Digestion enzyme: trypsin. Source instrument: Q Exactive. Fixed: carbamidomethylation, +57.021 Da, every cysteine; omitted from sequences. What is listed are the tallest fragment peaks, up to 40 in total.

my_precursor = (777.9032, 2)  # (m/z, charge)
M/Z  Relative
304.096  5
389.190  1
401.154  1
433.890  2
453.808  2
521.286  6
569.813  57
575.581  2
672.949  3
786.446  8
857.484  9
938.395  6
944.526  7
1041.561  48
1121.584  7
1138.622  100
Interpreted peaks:
mz,ion
786.446,y7
857.484,y8 +A
1041.561,y10 +PS
521.286,y10(2+)
1138.622,y11 +P
569.813,y11(2+)
304.096,b3 +MGD
1121.584,y11-17
Possible sequences:
* MGDLPPSAGAQLEIR (highly likely)
Modifications: none; Molecular formula: C66H111N19O22S; Monoisotopic mass: 1553.7872 Da; Precursor mass error: +3.0 ppm; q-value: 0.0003; Precursor neutral mass: 1553.792 Da; Residues the ladder does not order: M1-D3, P6-S7, G9-R15